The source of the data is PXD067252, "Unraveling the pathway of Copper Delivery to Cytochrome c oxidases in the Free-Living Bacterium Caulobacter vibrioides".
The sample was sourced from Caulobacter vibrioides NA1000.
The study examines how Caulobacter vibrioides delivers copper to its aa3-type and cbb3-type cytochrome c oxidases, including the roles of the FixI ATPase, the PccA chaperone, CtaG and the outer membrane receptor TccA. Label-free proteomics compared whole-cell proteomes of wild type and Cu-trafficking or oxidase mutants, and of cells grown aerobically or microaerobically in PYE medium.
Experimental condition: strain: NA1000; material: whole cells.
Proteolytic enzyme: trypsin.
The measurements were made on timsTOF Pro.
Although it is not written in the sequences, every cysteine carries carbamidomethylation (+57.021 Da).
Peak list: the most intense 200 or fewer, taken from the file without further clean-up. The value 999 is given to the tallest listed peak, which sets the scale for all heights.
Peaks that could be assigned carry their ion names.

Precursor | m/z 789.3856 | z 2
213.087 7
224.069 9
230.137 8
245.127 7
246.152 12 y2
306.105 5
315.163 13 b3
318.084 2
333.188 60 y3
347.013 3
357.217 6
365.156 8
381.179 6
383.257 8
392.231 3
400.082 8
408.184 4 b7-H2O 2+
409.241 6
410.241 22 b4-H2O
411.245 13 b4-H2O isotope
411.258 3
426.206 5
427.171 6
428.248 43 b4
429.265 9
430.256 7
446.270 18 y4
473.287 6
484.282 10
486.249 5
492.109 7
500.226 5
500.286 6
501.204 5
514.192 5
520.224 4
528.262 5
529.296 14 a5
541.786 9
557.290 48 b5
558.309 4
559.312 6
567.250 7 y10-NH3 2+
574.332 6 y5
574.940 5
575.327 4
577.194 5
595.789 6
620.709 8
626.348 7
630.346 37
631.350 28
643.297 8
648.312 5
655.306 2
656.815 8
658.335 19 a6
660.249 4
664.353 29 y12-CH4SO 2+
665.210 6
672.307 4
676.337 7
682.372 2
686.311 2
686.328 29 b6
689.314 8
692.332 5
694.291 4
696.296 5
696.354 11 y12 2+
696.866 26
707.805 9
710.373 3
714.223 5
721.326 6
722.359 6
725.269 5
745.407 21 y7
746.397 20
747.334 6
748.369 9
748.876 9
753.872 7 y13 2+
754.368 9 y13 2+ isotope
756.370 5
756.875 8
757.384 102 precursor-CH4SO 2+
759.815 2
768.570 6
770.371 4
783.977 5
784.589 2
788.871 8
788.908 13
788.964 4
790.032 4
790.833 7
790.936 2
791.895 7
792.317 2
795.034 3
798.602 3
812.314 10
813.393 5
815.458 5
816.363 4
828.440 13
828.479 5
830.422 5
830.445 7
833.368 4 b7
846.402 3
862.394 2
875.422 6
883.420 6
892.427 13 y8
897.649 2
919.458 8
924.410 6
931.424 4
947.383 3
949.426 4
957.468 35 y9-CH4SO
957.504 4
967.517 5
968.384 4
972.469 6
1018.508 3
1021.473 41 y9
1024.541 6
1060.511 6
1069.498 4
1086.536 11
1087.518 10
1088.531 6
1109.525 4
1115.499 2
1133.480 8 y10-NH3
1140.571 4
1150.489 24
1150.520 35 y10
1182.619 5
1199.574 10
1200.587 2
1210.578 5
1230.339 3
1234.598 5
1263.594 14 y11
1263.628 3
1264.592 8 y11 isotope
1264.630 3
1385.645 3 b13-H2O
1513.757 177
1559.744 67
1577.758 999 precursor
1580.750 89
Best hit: ADKLEEM(+15.99)NGQISAR - 99%
Theoretical neutral mass: 1576.7515 Da; Mass error: +3.2 ppm; Backbone bonds with an ion: 11 of 13; Protein match: Intermediate filament-like cell shape determinant creS (creS, A0A0H3CD98); Protein positions: 294-307; Species: Caulobacter vibrioides; Measured neutral mass: 1576.757 Da; Order not shown by the fragments: N8-G9, A13-R14